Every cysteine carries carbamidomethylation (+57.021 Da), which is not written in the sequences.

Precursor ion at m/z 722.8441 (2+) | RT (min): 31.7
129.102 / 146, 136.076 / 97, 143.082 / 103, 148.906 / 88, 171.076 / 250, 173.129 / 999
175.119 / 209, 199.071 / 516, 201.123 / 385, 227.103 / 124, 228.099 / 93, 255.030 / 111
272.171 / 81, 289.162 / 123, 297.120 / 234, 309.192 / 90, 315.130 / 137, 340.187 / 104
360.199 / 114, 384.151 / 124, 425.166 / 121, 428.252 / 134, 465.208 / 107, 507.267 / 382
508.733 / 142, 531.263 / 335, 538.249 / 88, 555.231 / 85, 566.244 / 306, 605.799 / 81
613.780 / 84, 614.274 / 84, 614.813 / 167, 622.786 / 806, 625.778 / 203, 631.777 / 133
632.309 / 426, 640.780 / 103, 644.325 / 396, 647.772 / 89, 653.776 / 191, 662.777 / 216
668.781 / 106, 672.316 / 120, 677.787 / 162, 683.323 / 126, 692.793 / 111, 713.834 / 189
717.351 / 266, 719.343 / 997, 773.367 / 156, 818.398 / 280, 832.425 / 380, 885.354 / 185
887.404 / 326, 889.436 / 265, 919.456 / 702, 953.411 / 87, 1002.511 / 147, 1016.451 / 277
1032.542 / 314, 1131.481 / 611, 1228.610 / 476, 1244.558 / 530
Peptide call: TVLDENEHGFQR (very high)
Share of listed intensity explained: 38%
Backbone bonds with an ion: 8 of 11
Protein: Uncharacterized protein (KIW84_040770, A0A9D5AKI6)
Position in protein: 85-96
Precursor neutral mass: 1443.674 Da
Ion assignments: a2 = 173.129, y1 = 175.119, b2 = 201.123, y4 = 507.267, y8 2+ = 508.733, y9 2+ = 566.244, y10-H2O 2+ = 613.780, y10-NH3 2+ = 614.274, y10 2+ = 622.786, y5 = 644.325, b6 = 672.316, prec-H2O 2+ = 713.834, y6 = 773.367, y7 = 887.404, y8 = 1016.451, y9 = 1131.481, y10 = 1244.558

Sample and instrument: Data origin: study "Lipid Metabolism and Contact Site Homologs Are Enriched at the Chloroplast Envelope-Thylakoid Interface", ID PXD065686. The analysed material came from Lathyrus oleraceus. Conditions of this sample: material: chloroplast membrane fraction; extract: sucrose gradient membrane fraction, in-gel tryptic digest. For digestion, trypsin was used. The spectra were recorded on Orbitrap Eclipse.